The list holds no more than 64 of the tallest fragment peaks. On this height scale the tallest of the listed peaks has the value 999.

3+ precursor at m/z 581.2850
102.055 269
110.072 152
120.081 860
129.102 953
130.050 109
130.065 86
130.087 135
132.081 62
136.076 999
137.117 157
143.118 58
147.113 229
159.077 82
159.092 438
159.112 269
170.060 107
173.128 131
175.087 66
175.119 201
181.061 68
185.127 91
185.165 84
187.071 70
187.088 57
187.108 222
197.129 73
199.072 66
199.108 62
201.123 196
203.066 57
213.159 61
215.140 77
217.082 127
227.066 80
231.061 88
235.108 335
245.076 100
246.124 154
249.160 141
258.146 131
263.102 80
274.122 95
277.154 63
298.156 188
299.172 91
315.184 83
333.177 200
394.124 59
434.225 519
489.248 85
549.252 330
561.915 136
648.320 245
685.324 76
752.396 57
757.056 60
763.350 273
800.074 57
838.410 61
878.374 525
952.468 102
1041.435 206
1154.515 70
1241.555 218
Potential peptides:
1. VSWKSLYDDVDTGEK (prob. 99%)
Elemental formula: C77H116N18O28 | Mass error: +7.2 ppm | Share of listed intensity explained: 65% | Protein match: Collagen alpha-1(XII) chain (COL12A1, Q99715) | Position in protein: 937-951 | Precursor neutral mass: 1740.833 Da | Order not shown by the fragments: V1-S2, G13-E14
Fragment ions:
102.055 269 immonium E
110.072 152 ?
120.081 860 ?
129.102 953 y1-H2O
130.050 109 ?
130.065 86 ?
130.087 135 y1-NH3
132.081 62 ?
136.076 999 immonium Y
137.117 157 ?
143.118 58 ?
147.113 229 y1
159.077 82 internal TG
159.092 438 immonium W
159.112 269 a2
170.060 107 ?
173.128 131 internal SL-CO
175.087 66 ?
175.119 201 ?
181.061 68 ?
185.127 91 ?
185.165 84 ?
187.071 70 internal GE
187.088 57 ?
187.108 222 b2
197.129 73 ?
199.072 66 internal DT-H2O
199.108 62 ?
201.123 196 internal SL
203.066 57 internal DD-CO
213.159 61 ?
215.140 77 ?
217.082 127 internal DT
227.066 80 ?
231.061 88 internal DD
235.108 335 ?
245.076 100 ?
246.124 154 ?
249.160 141 internal LY-CO
258.146 131 y2-H2O
263.102 80 ?
274.122 95 ?
277.154 63 internal LY
298.156 188 ?
299.172 91 ?
315.184 83 internal WK
333.177 200 y3
394.124 59 internal YDD
434.225 519 y4
489.248 85 internal SWKS
549.252 330 y5
561.915 136 ?
648.320 245 y6
685.324 76 y12^2
752.396 57 ?
757.056 60 ?
763.350 273 y7
800.074 57 ?
838.410 61 ?
878.374 525 y8
952.468 102 ?
1041.435 206 y9
1154.515 70 y10
1241.555 218 y11

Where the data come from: Material from Homo sapiens was analysed. Digestion: trypsin. The peptide ions were fragmented by HCD.